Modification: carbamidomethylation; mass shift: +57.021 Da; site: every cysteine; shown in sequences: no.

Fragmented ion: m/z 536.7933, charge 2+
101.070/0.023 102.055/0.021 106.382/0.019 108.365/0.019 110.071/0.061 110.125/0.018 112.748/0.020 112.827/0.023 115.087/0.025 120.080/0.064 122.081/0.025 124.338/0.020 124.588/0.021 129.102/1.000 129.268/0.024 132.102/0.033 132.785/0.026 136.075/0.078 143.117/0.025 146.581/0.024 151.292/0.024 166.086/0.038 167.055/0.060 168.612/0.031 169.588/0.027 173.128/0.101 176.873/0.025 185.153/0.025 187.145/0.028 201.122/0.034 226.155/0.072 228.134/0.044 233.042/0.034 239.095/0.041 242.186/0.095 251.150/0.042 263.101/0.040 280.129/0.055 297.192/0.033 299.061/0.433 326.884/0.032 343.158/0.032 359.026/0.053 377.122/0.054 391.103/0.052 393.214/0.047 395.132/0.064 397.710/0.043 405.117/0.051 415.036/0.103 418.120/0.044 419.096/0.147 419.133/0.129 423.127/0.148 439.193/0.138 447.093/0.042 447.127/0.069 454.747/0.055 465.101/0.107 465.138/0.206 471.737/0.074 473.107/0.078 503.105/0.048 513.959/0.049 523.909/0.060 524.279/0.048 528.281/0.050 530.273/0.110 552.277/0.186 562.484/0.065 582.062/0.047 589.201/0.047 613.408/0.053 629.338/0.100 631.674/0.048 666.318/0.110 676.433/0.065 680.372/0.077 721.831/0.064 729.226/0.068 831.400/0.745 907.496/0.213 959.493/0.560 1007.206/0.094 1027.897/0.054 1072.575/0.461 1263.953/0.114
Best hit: IKSDVHLNF, very strong
Chemical formula: C49H77N13O14; Calculated monoisotopic mass: 1071.5713 Da; Mass error: +0.7 ppm; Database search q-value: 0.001; Protein's organism: Homo sapiens
Marked peaks:
  110.071 imm H
  120.080 imm F
  166.086 y1
  242.186 b2
  263.101 y2-NH3
  280.129 y2
  393.214 y3
  439.193 int(SDVH)
  471.737 y8-NH3^2+
  528.281 precursor-NH3^2+
  530.273 y4
  629.338 y5
  680.372 b6
  831.400 y7
  907.496 b8
  959.493 y8
  1072.575 precursor

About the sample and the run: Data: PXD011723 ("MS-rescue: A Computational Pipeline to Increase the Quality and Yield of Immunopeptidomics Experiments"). The sample was obtained from Homo sapiens. Sample conditions: strain: Jurkat; material: cells; health: T-cell acute lymphoblastic leukemia; treatment: lysis with Triton X-100; dose: 0.113% (w/v); detergent concentration: high relative to critical micelle concentration; extract: HLA class I immunoprecipitation (W6/32); fraction: pooled odd fractions. Keep in mind that nobody digested this sample with a protease before measuring it. Acquisition was done on Orbitrap Fusion Lumos.